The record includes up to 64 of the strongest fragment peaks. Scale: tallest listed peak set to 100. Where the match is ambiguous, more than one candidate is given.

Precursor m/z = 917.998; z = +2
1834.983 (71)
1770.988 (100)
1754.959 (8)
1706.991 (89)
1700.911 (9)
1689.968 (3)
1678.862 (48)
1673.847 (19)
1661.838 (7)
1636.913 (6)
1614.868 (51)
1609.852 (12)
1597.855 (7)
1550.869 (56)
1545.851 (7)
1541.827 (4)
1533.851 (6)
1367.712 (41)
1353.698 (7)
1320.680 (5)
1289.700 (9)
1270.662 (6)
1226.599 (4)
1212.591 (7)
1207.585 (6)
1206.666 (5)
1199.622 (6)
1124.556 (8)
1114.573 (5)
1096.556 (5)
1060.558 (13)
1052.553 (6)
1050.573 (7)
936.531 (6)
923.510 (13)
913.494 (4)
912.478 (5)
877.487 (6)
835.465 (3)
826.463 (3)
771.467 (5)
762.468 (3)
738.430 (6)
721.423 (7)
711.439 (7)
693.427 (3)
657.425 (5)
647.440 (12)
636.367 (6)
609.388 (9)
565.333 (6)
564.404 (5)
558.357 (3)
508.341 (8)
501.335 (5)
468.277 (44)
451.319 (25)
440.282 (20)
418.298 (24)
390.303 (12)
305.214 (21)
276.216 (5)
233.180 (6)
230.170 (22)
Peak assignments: 305.214 whole tag; 440.282 a1; 451.319 y1; 468.277 b1; 508.341 y2; 565.333 b2; 609.388 y3; 636.367 b3; 738.430 y4; 912.478 b5; 923.510 y6; 1052.553 y7; 1199.622 y8; 1226.599 b8; 1270.662 y9; 1367.712 y10; 1834.983 precursor
Suggested sequence: [TMTpro]-YPAFEGQETGK[TMTpro] (prob. 0.99)
Monoisotopic mass: 1833.9758 Da | Intensity explained: 31% | Bond coverage: 9 of 10 | From protein: Glycine--tRNA ligase (GARS, A0A9F2RCJ6) | Position in protein: 635-645 | Precursor neutral mass: 1833.981 Da

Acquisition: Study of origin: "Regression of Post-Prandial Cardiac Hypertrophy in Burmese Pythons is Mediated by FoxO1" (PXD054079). The sample analysed here came from Python bivittatus. Proteolysis: trypsin. The mass spectrometer used for acquisition was Q Exactive HF-X. Multiply charged fragments may be listed at their singly charged m/z, since the data were charge-deconvoluted.